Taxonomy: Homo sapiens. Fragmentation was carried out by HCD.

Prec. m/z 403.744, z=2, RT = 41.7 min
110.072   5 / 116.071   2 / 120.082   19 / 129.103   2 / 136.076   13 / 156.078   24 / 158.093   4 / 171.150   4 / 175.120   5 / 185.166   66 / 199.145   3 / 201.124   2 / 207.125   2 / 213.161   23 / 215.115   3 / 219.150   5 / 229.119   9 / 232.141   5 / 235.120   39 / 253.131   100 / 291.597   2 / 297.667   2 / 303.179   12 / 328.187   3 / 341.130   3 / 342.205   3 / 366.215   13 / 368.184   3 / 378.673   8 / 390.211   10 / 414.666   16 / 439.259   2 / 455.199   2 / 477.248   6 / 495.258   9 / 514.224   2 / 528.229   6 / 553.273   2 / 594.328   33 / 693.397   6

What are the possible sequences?
IVVELPH (prob. 99%)

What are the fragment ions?
253.131 -> y2, 185.166 -> a2, 235.120 -> y2-H2O, 594.328 -> y5, 156.078 -> y1, 213.161 -> b2, 366.215 -> y3, 229.119 -> int. VE, 495.258 -> y4, 693.397 -> y6, 477.248 -> y4-H2O, 110.072 -> imm. H, 171.150 -> int. VV-CO, 328.187 -> int. VVE, 199.145 -> int. VV, 342.205 -> int. VEL, 201.124 -> int. VE-CO, 297.667 -> y5 2+, 439.259 -> int. VELP

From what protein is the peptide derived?
Prostaglandin reductase 3 (PTGR3, Q8N4Q0), residues 365 to 371.

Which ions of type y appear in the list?
y1, y2, y3, y4, y5 and y6.

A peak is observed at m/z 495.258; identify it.
The ion observed at m/z 495.258 is y4. It represents the last 4 residues (ELPH), charge 1+.

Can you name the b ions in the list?
b2.